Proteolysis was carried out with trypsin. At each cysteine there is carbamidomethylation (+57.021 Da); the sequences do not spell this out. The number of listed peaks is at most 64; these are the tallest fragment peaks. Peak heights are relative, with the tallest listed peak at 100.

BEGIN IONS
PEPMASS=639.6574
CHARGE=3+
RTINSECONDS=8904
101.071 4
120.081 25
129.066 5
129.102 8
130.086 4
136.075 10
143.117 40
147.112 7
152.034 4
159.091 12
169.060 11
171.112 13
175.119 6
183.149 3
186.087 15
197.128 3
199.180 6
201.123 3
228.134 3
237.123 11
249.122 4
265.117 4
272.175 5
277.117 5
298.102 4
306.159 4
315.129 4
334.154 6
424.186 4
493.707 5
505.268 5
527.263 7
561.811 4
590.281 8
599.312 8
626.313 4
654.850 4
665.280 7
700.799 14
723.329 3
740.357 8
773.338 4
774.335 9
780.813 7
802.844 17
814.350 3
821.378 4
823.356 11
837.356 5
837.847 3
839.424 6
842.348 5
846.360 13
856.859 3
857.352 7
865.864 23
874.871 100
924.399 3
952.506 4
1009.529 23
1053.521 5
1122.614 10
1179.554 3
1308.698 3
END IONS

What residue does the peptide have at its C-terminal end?
Residue: arginine (R).

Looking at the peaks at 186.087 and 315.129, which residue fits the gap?
Here the gap is 129.042, a match for glutamate (E) with its residue mass of 129.043.

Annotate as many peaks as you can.
101.071	immonium Q
120.081	immonium F
159.091	immonium W
169.060	b2-NH3
175.119	y1
186.087	b2
298.102	b3-NH3
315.129	b3
424.186	internal-EFF
505.268	y8++
561.811	y9++
626.313	y4
654.850	y10++
723.329	y5-NH3
740.357	y5
839.424	y6
952.506	y7
1009.529	y8
1122.614	y9
1308.698	y10

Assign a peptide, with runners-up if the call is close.
GQEFFWIGLVNHQWR
Match confidence: confident, 99%

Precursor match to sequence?
Compared with the calculated m/z (639.6567), the error amounts to +1.1 ppm.

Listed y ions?
y1, y4, y5, y6, y7, y8, y9 and y10.